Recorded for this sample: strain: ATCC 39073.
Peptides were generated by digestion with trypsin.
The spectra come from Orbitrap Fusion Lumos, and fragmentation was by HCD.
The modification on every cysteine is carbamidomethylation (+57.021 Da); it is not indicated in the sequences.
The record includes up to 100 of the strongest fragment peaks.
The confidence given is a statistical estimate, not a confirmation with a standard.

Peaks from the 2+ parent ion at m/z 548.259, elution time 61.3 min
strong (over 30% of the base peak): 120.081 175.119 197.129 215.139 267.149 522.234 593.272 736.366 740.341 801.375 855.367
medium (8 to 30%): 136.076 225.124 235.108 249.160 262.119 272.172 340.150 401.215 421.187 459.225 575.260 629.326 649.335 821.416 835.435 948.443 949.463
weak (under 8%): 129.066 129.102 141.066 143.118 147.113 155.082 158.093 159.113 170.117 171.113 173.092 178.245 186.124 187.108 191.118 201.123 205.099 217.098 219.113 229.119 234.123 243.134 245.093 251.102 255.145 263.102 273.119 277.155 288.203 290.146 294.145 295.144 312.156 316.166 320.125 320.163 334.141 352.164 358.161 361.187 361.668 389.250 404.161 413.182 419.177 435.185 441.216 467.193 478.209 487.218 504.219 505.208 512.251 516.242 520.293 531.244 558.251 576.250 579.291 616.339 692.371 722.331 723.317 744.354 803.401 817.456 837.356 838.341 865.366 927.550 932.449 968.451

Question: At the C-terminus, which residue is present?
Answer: Arginine, written R.

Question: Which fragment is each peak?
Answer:
- 175.12: y1
- 272.17: y2
- 401.22: y3
- 516.24: y4
- 629.33: y5
- 744.35: y6
- 801.38: y7
- 948.44: y8
- 295.14: b2
- 352.16: b3
- 467.19: b4
- 158.09: y1-NH3
- 255.15: y2-NH3
- 267.15: a2
- 320.13: internal FGD
- 120.08: immonium F

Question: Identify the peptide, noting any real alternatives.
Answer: {"FFGDLDEPR": "high, 99%"}
Another precursor seems to contribute: ELDFATMDR, charge 2, m/z 549.25; its peaks: b2 243.13, y2 290.15, b3 358.16, y3 421.19, y4 522.23, y5 593.27, y6 740.34, y7 855.37, y8 968.45